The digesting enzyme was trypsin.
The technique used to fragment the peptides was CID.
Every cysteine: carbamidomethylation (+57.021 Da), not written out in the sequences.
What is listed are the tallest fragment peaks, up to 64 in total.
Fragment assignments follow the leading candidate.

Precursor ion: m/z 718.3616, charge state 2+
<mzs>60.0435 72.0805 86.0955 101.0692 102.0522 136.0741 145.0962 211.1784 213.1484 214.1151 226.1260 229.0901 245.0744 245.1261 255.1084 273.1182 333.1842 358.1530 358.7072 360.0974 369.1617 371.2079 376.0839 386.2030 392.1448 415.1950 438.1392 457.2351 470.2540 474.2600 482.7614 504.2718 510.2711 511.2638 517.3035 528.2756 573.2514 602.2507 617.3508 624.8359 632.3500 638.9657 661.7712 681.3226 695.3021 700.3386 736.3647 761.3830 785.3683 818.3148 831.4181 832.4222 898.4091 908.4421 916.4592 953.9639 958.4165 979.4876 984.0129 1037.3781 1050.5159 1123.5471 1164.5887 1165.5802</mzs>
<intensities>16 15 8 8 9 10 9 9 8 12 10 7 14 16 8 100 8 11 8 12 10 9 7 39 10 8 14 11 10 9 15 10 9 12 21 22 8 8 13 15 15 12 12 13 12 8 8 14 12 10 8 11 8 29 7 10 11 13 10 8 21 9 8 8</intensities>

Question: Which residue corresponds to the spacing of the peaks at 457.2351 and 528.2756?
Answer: Spacing 71.0405 -> alanine (A), residue mass 71.0371.

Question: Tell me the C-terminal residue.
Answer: Arginine, R.

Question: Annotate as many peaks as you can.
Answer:
| m/z | ion |
|---|---|
| 273.1182 | b3 |
| 386.2030 | b4 |
| 908.4421 | y8 |
| 528.2756 | b6 |
| 517.3035 | y5 |
| 1050.5159 | y10 |
| 60.0435 | S immonium |
| 245.1261 | a3 |
| 761.3830 | y7 |
| 979.4876 | y9 |
| 457.2351 | b5 |
| 392.1448 | int FED |
| 510.2711 | b6-H2O |
| 86.0955 | L/I immonium |
| 333.1842 | y3 |
| 255.1084 | b3-H2O |

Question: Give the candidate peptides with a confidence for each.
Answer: NSAIAAFEDALASR (firm)